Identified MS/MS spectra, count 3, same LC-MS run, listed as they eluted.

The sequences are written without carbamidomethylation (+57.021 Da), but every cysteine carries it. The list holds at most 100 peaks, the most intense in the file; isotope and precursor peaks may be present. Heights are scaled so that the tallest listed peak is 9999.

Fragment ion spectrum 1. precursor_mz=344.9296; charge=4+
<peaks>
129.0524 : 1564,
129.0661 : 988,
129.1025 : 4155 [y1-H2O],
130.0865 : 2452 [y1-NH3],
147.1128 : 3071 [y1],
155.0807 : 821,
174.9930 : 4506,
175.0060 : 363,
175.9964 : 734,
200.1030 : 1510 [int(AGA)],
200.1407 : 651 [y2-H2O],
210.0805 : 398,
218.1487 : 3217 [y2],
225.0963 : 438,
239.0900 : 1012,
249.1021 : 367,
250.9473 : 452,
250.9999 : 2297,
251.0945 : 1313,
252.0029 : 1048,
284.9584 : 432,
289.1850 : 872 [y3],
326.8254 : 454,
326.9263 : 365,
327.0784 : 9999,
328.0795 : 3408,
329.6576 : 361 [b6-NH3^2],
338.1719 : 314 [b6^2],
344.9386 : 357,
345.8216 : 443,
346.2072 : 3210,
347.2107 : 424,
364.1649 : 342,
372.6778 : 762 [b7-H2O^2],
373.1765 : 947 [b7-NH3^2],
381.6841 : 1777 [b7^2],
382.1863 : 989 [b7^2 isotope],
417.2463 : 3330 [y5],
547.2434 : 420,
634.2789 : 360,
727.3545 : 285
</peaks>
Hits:
- KSHHANSPTAGAAK (0.90)

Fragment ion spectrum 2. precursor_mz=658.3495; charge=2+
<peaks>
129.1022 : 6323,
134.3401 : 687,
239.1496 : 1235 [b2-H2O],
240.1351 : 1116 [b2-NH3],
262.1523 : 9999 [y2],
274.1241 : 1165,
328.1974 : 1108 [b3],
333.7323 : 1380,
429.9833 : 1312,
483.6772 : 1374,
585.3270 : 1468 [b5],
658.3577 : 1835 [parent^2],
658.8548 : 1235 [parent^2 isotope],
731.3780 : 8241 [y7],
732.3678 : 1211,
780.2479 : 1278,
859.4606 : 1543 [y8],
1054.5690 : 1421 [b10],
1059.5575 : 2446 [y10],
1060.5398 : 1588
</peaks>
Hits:
- KQAEKPVASDSR (0.90)

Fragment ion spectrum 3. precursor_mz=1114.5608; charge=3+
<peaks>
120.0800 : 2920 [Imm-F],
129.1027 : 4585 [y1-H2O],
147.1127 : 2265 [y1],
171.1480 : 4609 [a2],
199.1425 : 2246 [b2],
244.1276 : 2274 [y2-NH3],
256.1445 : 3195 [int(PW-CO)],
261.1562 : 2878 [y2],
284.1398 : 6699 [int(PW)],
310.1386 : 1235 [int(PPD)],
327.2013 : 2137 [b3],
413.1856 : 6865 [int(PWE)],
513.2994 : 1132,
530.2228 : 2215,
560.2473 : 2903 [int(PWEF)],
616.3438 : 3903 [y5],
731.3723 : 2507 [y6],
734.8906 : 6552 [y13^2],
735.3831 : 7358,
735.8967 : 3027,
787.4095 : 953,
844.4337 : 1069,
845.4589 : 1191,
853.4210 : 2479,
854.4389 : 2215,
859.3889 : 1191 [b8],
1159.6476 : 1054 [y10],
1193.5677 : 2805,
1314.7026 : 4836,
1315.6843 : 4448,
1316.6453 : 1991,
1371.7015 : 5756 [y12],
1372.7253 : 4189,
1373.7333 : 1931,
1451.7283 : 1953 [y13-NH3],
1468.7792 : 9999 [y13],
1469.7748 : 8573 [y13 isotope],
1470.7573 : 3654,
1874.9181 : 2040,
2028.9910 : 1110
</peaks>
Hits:
- VVQCSDLGLDKVPWEFPPDTTLLDLQNNK (0.90)

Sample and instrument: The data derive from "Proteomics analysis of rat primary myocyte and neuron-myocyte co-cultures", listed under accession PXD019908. Sample organism: Rattus norvegicus. Peptides were generated by digestion with trypsin. MS used: Q Exactive.